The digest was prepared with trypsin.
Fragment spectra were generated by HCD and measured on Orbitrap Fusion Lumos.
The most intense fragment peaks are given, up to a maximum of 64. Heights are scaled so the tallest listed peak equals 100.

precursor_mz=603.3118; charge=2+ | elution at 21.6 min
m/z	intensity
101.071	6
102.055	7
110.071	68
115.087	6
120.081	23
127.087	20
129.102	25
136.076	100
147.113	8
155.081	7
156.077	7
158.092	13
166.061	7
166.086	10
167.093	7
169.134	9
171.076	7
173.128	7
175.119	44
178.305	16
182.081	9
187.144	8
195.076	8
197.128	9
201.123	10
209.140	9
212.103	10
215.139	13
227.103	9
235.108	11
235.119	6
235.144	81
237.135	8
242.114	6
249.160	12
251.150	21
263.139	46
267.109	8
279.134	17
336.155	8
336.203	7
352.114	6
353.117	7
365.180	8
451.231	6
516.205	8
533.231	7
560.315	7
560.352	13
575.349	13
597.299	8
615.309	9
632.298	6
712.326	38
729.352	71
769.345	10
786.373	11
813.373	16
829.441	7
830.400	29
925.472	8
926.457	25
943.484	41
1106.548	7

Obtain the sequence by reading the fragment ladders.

Precursor m/z = 603.3118, charge = 2+, neutral mass = 1204.609 Da.

For the y series, read from the C-terminus and start from water plus a proton (19.018):
y? 533.231: +514.213 = a gap, not read here
y? 632.298: +99.067 = V
y? 729.352: +97.054 = P
y? 830.400: +101.048 = T
y? 943.484: +113.084 = L/I
y? 1106.548: +163.064 = Y
From the last y ion to the whole peptide (MH+): 99.07 = V

Combined: VYLTPV[514.213 Da]. These steps give only the mass of each gap. Any L could be I.

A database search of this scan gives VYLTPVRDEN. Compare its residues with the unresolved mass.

514.213 = RDEN (calculated 514.214)
The whole peptide comes to 1204.609 Da, against 1204.609 measured.

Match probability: 99%
Fragment matches: immonium E = 102.055 | immonium Y = 136.076 | internal PV-CO = 169.134 | internal LT-CO = 187.144 | internal PV = 197.128 | internal LT = 215.139 | a_2 = 235.144 | b_2 = 263.139 | y_6^2+ = 365.180 | y_4-NH3 = 516.205 | y_4 = 533.231 | internal PVRDE = 597.299 | y_5 = 632.298 | y_6-NH3 = 712.326 | y_6 = 729.352 | y_7-NH3 = 813.373 | y_7 = 830.400 | y_8-H2O = 925.472 | y_8-NH3 = 926.457 | y_8 = 943.484 | y_9 = 1106.548